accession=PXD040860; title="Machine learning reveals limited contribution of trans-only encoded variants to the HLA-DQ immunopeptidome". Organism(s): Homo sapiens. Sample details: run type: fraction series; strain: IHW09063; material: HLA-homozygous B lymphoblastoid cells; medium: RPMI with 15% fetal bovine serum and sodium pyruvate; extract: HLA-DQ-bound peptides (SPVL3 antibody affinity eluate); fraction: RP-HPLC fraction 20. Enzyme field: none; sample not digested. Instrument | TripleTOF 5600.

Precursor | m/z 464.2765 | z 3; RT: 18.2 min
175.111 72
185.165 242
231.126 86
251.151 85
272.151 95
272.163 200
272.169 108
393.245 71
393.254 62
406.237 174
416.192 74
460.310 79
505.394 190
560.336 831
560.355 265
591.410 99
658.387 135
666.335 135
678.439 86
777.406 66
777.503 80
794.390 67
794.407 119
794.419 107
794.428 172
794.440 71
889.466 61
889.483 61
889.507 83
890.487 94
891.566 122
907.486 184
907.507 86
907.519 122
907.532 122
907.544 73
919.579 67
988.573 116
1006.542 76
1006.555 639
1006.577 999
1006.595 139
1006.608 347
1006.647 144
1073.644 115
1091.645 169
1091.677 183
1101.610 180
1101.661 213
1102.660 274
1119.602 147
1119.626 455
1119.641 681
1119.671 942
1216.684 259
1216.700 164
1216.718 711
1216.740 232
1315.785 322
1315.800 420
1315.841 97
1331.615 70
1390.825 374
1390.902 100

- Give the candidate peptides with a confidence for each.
  VIKHLSVNDLPVG
Match confidence: 99%

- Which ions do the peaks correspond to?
  175.11 (y2), 185.17 (a2), 272.16 (y3), 460.31 (b4-H2O), 560.34 (b10++), 591.41 (b5), 658.39 (b12++), 678.44 (b6), 777.50 (b7), 891.57 (b8), 988.57 (b9-H2O), 1006.58 (b9), 1091.68 (a10), 1101.66 (b10-H2O), 1102.66 (b10-NH3), 1119.64 (b10), 1216.70 (b11), 1315.79 (b12), 1390.83 (precursor)

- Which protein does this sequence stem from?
  Thioredoxin-dependent peroxide reductase, mitochondrial (PRDX3, P30048), residues 194 to 206.

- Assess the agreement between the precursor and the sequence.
  By calculation the m/z is 464.2733, which means an error of +6.9 ppm.